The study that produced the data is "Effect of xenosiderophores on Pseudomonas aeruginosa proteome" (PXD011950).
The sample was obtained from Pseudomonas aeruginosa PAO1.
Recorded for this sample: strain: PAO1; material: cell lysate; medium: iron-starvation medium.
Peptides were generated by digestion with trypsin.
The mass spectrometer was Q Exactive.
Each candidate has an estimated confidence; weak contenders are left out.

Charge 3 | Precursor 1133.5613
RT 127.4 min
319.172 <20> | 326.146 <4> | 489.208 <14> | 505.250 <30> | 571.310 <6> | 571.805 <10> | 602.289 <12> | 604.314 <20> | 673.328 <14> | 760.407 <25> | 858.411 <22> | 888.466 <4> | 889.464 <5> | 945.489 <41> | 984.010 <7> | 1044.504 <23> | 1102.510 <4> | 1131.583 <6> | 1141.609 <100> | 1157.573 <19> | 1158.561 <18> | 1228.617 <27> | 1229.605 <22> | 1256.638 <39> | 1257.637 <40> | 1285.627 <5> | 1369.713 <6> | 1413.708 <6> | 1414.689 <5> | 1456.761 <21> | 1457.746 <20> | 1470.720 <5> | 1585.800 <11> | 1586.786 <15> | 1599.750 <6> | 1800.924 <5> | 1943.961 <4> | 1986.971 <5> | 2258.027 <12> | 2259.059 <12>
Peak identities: 319.172 -> y3 | 505.250 -> y4 | 604.314 -> y5 | 760.407 -> y7 | 888.466 -> y8 | 945.489 -> y9 | 1141.609 -> y11 | 571.310 -> y11²⁺ | 1256.638 -> y12 | 1369.713 -> y13 | 1456.761 -> y14 | 1585.800 -> y15 | 326.146 -> b3 | 489.208 -> b4 | 602.289 -> b5 | 673.328 -> b6 | 858.411 -> b8 | 1044.504 -> b9 | 1157.573 -> b10 | 1228.617 -> b11 | 1285.627 -> b12 | 1413.708 -> b13 | 1470.720 -> b14 | 1599.750 -> b15 | 1257.637 -> a12
Sequences that fit:
- STHYIAGQWLAGQGETLESLDPVGQGVVWSGR [almost certain]
PTMs: none
Calculated mass: 3397.6691 Da
Error: -2.1 ppm
Matched intensity: 77%
Backbone bonds with an ion: 23 of 31
Taxon: Pseudomonas aeruginosa
Precursor neutral mass: 3397.662 Da